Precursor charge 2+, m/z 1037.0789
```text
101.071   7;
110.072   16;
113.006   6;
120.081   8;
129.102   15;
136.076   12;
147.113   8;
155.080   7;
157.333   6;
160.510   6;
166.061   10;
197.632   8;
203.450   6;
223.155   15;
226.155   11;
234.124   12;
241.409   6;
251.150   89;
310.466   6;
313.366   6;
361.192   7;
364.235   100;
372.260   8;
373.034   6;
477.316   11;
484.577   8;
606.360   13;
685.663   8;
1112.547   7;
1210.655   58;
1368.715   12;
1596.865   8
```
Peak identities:
| m/z | ion |
|---|---|
| 147.113 | y1 |
| 372.260 | y3 |
| 1210.655 | y11 |
| 1368.715 | y13 |
| 251.150 | b2 |
| 364.235 | b3 |
| 477.316 | b4 |
| 606.360 | b5 |
| 129.102 | y1-H2O |
| 223.155 | a2 |
| 226.155 | int. PK |
| 101.071 | immonium Q |
| 110.072 | immonium H |
| 120.081 | immonium F |
Leading candidate: LHIIEVGTPPTGNQPFPKK
Posterior probability: 90%
Could also be: -
Modified residues: none
Elemental formula: C96H153N25O26
Theoretical neutral mass: 2072.1419 Da
Explained intensity: 73%
Cleavages seen: 8 of 18

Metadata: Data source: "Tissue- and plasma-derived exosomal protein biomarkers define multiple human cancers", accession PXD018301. The study covers Homo sapiens and Mus musculus. The study profiles the proteome of exosomes and exomeres from cancer cell lines, tissue explants, plasma and other bodily fluids to find pan-exosome markers and cancer-specific exosomal protein biomarkers. Experimental condition: strain: Pan02 (pancreatic cancer cell line); material: exosomes from cell culture supernatant; extract: sequential ultracentrifugation, tryptic digest. Enzyme: trypsin. The experiment used HCD for fragmentation.